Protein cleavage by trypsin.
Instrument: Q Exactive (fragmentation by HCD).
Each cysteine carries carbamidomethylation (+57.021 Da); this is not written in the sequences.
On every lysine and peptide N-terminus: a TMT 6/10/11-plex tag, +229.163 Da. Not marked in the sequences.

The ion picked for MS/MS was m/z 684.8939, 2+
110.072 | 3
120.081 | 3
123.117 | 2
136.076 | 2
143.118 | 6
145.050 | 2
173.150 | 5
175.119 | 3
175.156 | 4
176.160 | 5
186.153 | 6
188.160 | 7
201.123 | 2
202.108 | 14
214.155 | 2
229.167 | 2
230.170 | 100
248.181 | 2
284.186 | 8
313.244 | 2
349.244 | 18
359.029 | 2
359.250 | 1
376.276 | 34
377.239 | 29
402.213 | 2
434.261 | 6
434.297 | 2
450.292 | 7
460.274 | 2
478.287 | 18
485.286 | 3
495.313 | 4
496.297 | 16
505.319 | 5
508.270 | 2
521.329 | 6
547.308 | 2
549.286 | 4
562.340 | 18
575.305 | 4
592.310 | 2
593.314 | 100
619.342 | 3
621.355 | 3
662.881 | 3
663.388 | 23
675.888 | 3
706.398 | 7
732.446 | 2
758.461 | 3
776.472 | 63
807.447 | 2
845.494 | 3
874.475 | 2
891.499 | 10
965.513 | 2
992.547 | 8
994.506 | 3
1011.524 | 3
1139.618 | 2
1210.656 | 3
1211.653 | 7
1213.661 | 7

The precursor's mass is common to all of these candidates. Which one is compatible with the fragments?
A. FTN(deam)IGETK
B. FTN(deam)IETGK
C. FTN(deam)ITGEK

FTN(deam)ITGEK, listed as C. Match counts for b and y ions: 9 for A, 9 for B and 12 for C.

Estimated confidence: 99%
Annotated peaks: {"120.081": "imm F", "230.170": "whole tag", "349.244": "a1", "359.250": "y1-NH3", "376.276": "y1", "377.239": "b1", "450.292": "a2", "460.274": "b2-H2O", "478.287": "b2", "505.319": "y2", "562.340": "y3", "575.305": "b3-H2O", "593.314": "b3", "663.388": "y4", "675.888": "p-H2O++", "706.398": "b4", "758.461": "y5-H2O", "776.472": "y5", "807.447": "b5", "874.475": "y6-NH3", "891.499": "y6", "992.547": "y7"}